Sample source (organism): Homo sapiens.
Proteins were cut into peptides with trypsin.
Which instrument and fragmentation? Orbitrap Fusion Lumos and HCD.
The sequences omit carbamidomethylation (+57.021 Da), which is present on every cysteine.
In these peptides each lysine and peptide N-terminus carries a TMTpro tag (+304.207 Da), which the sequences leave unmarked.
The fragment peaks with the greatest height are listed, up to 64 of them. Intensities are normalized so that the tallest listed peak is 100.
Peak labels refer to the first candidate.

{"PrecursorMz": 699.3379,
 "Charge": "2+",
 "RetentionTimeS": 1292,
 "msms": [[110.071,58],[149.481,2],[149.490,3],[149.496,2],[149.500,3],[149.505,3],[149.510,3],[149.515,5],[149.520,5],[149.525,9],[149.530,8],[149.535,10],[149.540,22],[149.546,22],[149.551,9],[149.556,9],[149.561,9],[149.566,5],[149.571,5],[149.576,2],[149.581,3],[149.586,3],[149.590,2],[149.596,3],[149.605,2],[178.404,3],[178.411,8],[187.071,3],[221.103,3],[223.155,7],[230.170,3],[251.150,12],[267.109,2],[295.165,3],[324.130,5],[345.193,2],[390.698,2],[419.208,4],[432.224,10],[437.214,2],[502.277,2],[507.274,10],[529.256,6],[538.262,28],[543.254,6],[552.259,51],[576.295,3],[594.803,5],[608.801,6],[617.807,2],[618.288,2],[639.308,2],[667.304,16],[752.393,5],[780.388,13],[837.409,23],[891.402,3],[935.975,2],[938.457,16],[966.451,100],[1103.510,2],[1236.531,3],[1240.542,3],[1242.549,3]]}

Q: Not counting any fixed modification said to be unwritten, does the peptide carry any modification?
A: No modifications to list.

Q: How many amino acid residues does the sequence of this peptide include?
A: A total of 9 residues.

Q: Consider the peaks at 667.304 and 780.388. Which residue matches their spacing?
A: Measured gap 113.084 versus residue mass 113.084: a match to leucine or isoleucine (L/I).

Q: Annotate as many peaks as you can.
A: y2 +LY at 295.165 | y3 +H at 432.224 | y5 +GE at 618.288 | y7 +CL at 891.402 | b2 +SD at 507.274 | b3 +C at 667.304 | b4 +L at 780.388 | b5 +G at 837.409 | b6 +E at 966.451 | b7 +H at 1103.510 | b7++ at 552.259 | b8++ +L at 608.801 | y4-H2O at 543.254 | a3 at 639.308 | a4 at 752.393 | a6 at 938.457 | int. GE at 187.071 | int. HL-CO at 223.155 | int. HL at 251.150 | int. EH at 267.109 | int. GEH at 324.130 | int. LGEH at 437.214 | imm. H at 110.071

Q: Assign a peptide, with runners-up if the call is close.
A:
1. SDCLGEHLY [0.99]

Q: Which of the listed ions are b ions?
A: b2, b3, b4, b5, b6, b7 and b8.

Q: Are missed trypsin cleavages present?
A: The peptide contains none.

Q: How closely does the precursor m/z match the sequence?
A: With a calculated m/z of 699.3382, the error comes to -0.4 ppm.

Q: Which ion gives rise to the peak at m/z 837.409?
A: That peak, m/z 837.409, is b5: the first 5 residues (SDCLG), charge 1+.